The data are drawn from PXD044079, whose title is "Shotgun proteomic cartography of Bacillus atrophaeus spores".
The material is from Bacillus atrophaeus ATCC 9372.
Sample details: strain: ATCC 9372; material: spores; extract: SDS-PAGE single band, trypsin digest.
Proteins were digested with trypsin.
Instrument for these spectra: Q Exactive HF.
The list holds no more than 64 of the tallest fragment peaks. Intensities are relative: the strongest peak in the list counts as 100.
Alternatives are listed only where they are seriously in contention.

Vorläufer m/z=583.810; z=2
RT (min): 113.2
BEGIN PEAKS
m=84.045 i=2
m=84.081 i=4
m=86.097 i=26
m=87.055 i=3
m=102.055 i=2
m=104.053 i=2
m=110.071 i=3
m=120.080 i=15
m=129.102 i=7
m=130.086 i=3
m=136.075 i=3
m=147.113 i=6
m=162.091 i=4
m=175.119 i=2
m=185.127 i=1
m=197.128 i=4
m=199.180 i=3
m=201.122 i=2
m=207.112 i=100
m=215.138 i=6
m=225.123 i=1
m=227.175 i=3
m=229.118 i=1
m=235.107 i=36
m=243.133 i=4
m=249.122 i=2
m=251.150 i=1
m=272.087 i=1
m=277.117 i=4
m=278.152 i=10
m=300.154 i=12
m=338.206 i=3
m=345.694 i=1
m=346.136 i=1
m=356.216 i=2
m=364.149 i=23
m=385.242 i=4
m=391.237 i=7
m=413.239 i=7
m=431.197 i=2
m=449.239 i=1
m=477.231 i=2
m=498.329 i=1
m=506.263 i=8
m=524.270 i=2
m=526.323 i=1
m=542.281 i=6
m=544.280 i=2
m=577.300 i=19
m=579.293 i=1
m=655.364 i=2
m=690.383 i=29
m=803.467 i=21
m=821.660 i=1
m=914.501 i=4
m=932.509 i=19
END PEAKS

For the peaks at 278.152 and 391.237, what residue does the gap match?
Here the gap is 113.085, a match for leucine or isoleucine (L/I) with its residue mass of 113.084.

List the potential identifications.
- SFEIIADIMK, probability 99%

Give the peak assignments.
y1 +K (147.113) | y2 +M (278.152) | y3 +I (391.237) | y4 +D (506.263) | y5 +A (577.300) | y6 +I (690.383) | y6^2 (345.694) | y7 +I (803.467) | y8 +E (932.509) | b2 +SF (235.107) | b3 +E (364.149) | b4 +I (477.231) | y1-H2O (129.102) | y1-NH3 (130.086) | y8-H2O (914.501) | b3-H2O (346.136) | a2 (207.112) | a4 (449.239) | int(IA) (185.127) | int(II-CO) (199.180) | int(DI-CO) (201.122) | int(EI-CO) (215.138) | int(EI-H2O) (225.123) | int(II) (227.175) | int(DI) (229.118) | int(EI) (243.133) | int(FE-CO) (249.122) | int(FE) (277.117) | int(IAD) (300.154) | int(EII-H2O) (338.206) | int(EII) (356.216) | int(IIAD) (413.239) | int(ADIM) (431.197) | immonium E-H2O (84.045) | immonium K-NH3 (84.081) | immonium L/I (86.097) | immonium E (102.055) | immonium M (104.053) | immonium F (120.080)

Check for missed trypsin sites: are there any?
Count: 0.

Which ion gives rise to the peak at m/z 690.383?
Assignment for m/z 690.383: y6, i.e. the last 6 residues (IADIMK), charge 1+.

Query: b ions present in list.
b2, b3 and b4.

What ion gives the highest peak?
At m/z 207.112: a2, corresponding to the first 2 residues (SF), charge 1+, minus CO.